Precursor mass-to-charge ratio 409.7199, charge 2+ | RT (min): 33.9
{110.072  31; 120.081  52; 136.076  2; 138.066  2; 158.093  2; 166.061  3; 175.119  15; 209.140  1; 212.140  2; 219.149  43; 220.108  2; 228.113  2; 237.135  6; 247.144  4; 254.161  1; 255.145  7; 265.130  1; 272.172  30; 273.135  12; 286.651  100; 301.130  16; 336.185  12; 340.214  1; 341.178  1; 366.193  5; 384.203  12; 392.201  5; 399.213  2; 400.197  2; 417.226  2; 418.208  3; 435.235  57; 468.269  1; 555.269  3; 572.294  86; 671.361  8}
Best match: FVHYPR [99%]
Formula: C40H55N11O8; Theoretical neutral mass: 817.4235 Da; Mass error: +2.1 ppm; Matched intensity: 96%; Bond coverage: 5 of 5; Organism: Homo sapiens; Neutral mass: 817.425 Da; Order not shown by the fragments: none
Annotated peaks: imm. H at 110.072; imm. F at 120.081; imm. Y at 136.076; y1-NH3 at 158.093; y1 at 175.119; int VH-CO at 209.140; a2 at 219.149; int VH at 237.135; b2 at 247.144; y2-H2O at 254.161; y2-NH3 at 255.145; b4-H2O²⁺ at 265.130; y2 at 272.172; int HY-CO at 273.135; y4²⁺ at 286.651; int HY at 301.130; y5²⁺ at 336.185; b3-H2O at 366.193; b3 at 384.203; int VHY at 400.197; y3-H2O at 417.226; y3-NH3 at 418.208; y3 at 435.235; y4-NH3 at 555.269; y4 at 572.294; y5 at 671.361

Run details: Material from Homo sapiens was analysed. The peptide ions were fragmented by HCD.